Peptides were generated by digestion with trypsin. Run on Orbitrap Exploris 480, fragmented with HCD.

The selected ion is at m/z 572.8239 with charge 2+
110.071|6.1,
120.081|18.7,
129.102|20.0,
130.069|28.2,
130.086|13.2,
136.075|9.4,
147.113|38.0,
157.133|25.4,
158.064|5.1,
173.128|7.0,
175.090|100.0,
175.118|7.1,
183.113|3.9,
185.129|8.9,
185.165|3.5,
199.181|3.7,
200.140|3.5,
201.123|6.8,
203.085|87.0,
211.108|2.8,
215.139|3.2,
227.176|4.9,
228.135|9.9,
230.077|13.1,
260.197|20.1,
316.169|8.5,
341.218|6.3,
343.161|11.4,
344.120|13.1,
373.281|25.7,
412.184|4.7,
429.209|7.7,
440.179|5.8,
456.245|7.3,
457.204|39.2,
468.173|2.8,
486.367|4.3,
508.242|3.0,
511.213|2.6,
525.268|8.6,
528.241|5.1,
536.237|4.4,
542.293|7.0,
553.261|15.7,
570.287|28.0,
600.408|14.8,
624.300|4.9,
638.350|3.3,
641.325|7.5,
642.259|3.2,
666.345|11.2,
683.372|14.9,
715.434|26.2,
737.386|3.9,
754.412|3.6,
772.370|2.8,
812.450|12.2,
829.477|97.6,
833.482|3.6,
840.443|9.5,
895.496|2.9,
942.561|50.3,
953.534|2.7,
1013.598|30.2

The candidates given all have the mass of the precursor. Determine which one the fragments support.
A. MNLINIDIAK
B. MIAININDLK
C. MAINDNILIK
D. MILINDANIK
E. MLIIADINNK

(C)
The counts of b and y ions that match are 2 for A, 5 for B, 12 for C, 3 for D and 2 for E.

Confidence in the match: 99%
Fragment annotation: 129.102 is y1-H2O, 130.086 is y1-NH3, 147.113 is y1, 157.133 is internal AI-CO, 175.090 is a2, 185.129 is internal AI, 199.181 is internal IL-CO, 200.140 is internal IN-CO, 203.085 is b2, 227.176 is internal IL, 228.135 is internal IN, 230.077 is internal ND, 260.197 is y2, 316.169 is b3, 341.218 is internal NIL, 343.161 is internal IND, 344.120 is internal NDN, 373.281 is y3, 456.245 is internal DNIL, 457.204 is internal INDN, 486.367 is y4, 600.408 is y5, 642.259 is b6-NH3, 715.434 is y6, 772.370 is b7, 812.450 is y7-NH3, 829.477 is y7, 942.561 is y8, 1013.598 is y9